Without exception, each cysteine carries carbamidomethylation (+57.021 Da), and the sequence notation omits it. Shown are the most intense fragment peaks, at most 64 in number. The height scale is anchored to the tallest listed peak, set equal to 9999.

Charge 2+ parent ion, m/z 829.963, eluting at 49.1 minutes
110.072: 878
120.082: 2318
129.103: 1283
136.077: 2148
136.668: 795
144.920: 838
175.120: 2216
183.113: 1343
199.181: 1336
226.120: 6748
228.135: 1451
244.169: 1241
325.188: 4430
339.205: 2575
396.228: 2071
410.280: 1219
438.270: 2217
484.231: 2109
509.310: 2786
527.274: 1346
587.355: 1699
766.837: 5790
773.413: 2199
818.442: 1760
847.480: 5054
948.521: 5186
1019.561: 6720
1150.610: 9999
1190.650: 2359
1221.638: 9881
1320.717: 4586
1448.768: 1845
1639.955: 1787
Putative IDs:
#1 LPQVAMATGQVLFQR (confidence 0.99)
Modifications: none
Molecular formula: C74H123N21O20S
Monoisotopic mass: 1657.8974 Da
Bond coverage: 9 of 14
Protein: Cyclin-L2 (CCNL2, Q96S94)
Position in protein: 94-108
Neutral mass: 1657.911 Da
Order not shown by the fragments: G9-Q14
What each peak is:
110.072: 878 = unassigned
120.082: 2318 = imm F
129.103: 1283 = unassigned
136.077: 2148 = unassigned
136.668: 795 = unassigned
144.920: 838 = unassigned
175.120: 2216 = y1
183.113: 1343 = unassigned
199.181: 1336 = unassigned
226.120: 6748 = int. PQ
228.135: 1451 = int. QV
244.169: 1241 = unassigned
325.188: 4430 = int. PQV
339.205: 2575 = b3
396.228: 2071 = unassigned
410.280: 1219 = unassigned
438.270: 2217 = b4
484.231: 2109 = unassigned
509.310: 2786 = b5
527.274: 1346 = unassigned
587.355: 1699 = unassigned
766.837: 5790 = unassigned
773.413: 2199 = y14++
818.442: 1760 = unassigned
847.480: 5054 = y7
948.521: 5186 = y8
1019.561: 6720 = y9
1150.610: 9999 = y10
1190.650: 2359 = unassigned
1221.638: 9881 = y11
1320.717: 4586 = y12
1448.768: 1845 = y13
1639.955: 1787 = unassigned

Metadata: The sample was obtained from Homo sapiens. The sample was digested using trypsin. Fragmentation type: HCD.